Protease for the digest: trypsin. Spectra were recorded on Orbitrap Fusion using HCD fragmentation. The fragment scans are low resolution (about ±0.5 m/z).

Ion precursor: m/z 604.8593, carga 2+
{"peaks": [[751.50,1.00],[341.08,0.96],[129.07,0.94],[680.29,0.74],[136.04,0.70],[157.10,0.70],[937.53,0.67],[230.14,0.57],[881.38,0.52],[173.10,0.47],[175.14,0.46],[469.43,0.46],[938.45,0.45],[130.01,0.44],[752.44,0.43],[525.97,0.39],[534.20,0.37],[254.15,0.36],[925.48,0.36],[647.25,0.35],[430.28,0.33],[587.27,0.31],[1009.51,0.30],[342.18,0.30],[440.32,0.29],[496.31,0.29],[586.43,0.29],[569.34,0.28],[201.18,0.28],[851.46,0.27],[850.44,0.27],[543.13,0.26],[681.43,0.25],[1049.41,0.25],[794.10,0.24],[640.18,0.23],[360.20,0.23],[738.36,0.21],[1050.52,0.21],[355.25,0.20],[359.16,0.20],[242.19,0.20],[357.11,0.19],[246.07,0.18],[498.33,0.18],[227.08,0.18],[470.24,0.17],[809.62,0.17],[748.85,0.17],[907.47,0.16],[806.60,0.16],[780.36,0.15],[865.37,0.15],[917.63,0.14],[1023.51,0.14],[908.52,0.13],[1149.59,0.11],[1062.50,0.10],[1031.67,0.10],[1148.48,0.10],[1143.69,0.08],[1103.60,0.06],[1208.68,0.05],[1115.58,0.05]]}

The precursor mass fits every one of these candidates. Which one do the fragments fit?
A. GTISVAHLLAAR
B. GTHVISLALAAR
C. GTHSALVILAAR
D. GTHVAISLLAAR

Answer A: GTISVAHLLAAR. b and y ions that find a matching peak: 13 for A, 5 for B, 6 for C and 6 for D.

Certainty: 99%
Assigned peaks:
157.10  y1-18
175.14  y1
246.07  y2
254.15  b3-18
359.16  b4
430.28  y4
440.32  b5-18
469.43  y9^2
525.97  y10^2
680.29  y6
681.43  y6 13C
751.50  y7
752.44  y7 13C
850.44  y8
937.53  y9
938.45  y9 13C